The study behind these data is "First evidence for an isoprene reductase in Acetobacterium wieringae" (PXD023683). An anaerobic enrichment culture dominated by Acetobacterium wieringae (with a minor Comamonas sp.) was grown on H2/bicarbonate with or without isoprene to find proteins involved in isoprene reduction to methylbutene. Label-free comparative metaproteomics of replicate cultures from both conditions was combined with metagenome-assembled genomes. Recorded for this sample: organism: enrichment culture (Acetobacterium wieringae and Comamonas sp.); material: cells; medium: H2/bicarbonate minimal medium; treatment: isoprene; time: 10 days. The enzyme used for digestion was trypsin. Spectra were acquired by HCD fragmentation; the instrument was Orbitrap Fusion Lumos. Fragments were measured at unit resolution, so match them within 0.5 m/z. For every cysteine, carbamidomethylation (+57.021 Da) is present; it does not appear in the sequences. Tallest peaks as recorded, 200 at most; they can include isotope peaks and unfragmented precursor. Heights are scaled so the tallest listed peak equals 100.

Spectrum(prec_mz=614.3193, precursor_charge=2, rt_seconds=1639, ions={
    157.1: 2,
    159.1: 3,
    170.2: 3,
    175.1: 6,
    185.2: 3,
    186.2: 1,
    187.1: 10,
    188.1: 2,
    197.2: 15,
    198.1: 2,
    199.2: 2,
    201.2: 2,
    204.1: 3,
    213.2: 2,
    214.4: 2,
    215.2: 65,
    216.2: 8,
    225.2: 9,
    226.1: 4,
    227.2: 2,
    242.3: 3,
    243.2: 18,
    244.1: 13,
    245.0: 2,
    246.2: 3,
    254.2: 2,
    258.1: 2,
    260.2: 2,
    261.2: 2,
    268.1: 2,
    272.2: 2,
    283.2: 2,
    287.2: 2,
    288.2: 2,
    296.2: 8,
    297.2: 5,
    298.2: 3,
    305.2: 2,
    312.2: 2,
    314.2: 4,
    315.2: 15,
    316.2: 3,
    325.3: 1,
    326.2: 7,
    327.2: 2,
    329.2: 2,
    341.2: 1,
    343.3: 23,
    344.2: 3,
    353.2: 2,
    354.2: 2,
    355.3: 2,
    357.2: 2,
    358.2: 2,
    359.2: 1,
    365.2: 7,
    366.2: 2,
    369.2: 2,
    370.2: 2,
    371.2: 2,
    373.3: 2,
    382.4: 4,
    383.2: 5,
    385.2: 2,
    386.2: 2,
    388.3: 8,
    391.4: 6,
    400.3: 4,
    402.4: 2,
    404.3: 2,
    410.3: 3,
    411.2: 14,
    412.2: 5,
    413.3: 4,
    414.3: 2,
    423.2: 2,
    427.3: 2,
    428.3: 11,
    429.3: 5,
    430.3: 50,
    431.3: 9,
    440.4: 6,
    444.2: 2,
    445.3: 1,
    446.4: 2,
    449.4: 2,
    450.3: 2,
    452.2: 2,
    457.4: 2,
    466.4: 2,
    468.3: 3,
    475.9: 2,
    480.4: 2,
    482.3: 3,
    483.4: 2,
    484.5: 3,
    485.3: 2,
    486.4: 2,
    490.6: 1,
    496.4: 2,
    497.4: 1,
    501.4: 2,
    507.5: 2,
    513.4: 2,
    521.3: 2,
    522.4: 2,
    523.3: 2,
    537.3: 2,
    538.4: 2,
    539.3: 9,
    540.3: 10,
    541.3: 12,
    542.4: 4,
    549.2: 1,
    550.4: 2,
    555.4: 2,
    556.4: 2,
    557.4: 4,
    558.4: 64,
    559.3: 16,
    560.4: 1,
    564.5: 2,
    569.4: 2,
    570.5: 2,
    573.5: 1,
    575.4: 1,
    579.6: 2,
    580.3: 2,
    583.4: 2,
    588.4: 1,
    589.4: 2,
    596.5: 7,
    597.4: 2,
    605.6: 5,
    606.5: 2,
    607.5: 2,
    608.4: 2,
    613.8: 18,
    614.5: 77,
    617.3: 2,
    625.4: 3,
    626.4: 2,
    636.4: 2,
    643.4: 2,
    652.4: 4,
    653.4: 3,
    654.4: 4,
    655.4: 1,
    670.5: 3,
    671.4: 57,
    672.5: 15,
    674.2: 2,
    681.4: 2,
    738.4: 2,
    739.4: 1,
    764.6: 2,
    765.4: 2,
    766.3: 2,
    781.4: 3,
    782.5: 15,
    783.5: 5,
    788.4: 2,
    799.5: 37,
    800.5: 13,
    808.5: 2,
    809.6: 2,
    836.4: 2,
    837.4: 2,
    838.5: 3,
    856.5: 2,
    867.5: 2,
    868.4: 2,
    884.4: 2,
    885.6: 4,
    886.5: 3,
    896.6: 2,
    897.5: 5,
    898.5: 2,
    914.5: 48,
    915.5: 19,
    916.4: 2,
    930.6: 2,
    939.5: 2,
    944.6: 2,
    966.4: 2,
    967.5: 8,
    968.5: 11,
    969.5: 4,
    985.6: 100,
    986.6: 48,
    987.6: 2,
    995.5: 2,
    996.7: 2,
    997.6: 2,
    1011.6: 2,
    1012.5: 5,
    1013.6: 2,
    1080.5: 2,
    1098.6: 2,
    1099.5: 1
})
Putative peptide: EIADQLQSPAR
P(correct): 99%
Formula: C51H86N16O19 | Precursor error: -1.2 ppm | Cleavages seen: 9 of 10 | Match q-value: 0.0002 | Stretches of unproven order: E1-I2
Peak assignments: y1 175.1, a2 215.2, b2-H2O 225.2, b2 243.2, y2 246.2, b3-H2O 296.2, b3 314.2, y3-NH3 326.2, y3 343.3, b4-H2O 411.2, b4-H2O 13C 412.2, y4 430.3, y4 13C 431.3, b5-H2O 539.3, b5-NH3 or y5-H2O 540.3, y5-NH3 541.3, y5-NH3 13C 542.4, b5 557.4, y5 558.4, y5 13C 559.3, b6-H2O 652.4, y6-NH3 654.4, y6-NH3 13C 655.4, b6 670.5, y6 671.4, y6 13C 672.5, y7-NH3 782.5, y7-NH3 13C 783.5, y7 799.5, y7 13C 800.5, b8-H2O 867.5, b8 885.6, y8-NH3 897.5, y8-NH3 13C 898.5, y8 914.5, y8 13C 915.5, y9-NH3 968.5, y9-NH3 13C 969.5, y9 985.6, y9 13C 986.6